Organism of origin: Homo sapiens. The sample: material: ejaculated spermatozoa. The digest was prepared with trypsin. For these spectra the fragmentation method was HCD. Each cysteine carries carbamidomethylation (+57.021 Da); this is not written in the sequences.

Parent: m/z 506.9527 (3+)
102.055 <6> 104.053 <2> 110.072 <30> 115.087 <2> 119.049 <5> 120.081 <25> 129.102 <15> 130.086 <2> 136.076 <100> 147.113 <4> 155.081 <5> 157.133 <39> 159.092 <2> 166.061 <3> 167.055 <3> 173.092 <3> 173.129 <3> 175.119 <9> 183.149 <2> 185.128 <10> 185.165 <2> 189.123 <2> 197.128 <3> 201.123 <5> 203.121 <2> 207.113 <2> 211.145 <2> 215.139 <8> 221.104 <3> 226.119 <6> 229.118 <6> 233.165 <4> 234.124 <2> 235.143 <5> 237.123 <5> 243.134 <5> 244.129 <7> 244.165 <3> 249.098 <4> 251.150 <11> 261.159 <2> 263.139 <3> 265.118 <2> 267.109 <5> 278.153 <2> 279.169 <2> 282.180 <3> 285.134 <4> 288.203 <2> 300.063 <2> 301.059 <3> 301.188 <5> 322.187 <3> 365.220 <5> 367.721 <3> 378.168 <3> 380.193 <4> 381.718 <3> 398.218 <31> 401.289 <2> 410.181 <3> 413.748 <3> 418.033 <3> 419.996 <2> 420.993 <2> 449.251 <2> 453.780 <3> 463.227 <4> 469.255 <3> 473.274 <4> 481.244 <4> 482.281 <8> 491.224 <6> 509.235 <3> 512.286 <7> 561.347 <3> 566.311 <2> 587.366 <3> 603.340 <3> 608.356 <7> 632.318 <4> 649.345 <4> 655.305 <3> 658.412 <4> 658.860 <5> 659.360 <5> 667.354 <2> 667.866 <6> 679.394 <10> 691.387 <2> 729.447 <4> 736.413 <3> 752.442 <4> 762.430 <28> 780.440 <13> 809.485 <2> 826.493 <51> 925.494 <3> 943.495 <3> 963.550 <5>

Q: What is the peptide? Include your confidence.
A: ALELEHPAAWLLR (secure, 99%)

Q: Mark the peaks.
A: Imm-E = 102.055; Imm-H = 110.072; a2 = 157.133; Imm-W = 159.092; y1 = 175.119; b2 = 185.128; y2 = 288.203; y6²⁺ = 365.220; int LEH = 380.193; y3 = 401.289; y7²⁺ = 413.748; y8²⁺ = 482.281; int ELEH = 509.235; y4 = 587.366; y10²⁺ = 603.340; y5 = 658.412; y11-H2O²⁺ = 658.860; y11-NH3²⁺ = 659.360; y11²⁺ = 667.866; y6 = 729.447; y7 = 826.493; y8 = 963.550